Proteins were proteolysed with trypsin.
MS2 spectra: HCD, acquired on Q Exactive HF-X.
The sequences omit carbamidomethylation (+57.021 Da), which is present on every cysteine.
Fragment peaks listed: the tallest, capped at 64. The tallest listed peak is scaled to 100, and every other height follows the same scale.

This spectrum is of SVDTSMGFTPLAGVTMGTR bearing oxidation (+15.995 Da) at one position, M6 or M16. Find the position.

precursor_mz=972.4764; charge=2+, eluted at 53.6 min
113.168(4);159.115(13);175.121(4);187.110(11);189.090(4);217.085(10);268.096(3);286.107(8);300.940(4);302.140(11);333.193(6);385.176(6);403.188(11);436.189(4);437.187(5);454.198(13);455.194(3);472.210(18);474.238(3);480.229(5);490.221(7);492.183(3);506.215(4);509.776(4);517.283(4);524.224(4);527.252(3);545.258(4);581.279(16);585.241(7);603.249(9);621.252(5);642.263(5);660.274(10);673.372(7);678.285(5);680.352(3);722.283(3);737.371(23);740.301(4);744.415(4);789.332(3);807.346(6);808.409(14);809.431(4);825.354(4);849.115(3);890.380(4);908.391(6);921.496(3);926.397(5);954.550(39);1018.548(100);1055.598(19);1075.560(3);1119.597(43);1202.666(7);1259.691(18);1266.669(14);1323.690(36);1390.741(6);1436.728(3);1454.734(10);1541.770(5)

When tested against y10 at 1018.548, y11 at 1119.597 and y13 at 1323.690, the placement at M16 holds and the placement at M6 does not. Modified at M16: SVDTSMGFTPLAGVTM[+15.9949]GTR.

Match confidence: firm, 99%
Fragment assignments: a2 (159.12), y1 (175.12), b2 (187.11), internal TS (189.09), internal DT (217.09), b3 (302.14), y3 (333.19), b4-18 (385.18), b4 (403.19), b5-18 (472.21), y4 (480.23), b5 (490.22), y10^2 (509.78), y5-64 (517.28), y5 (581.28), b6-18 (603.25), b7-18 (660.27), y7-64 (673.37), b7 (678.29), y6 (680.35), y7 (737.37), y8-64 (744.42), b8-18 (807.35), y8 (808.41), b8 (825.35), b9-18 (908.39), y9 (921.50), b9 (926.40), y10-64 (954.55), y10 (1018.55), y11-64 (1055.60), y11 (1119.60), y12-64 (1202.67), y13-64 (1259.69), y12 (1266.67), y13 (1323.69), y14-64 (1390.74), y14-18 (1436.73), y14 (1454.73), y15 (1541.77)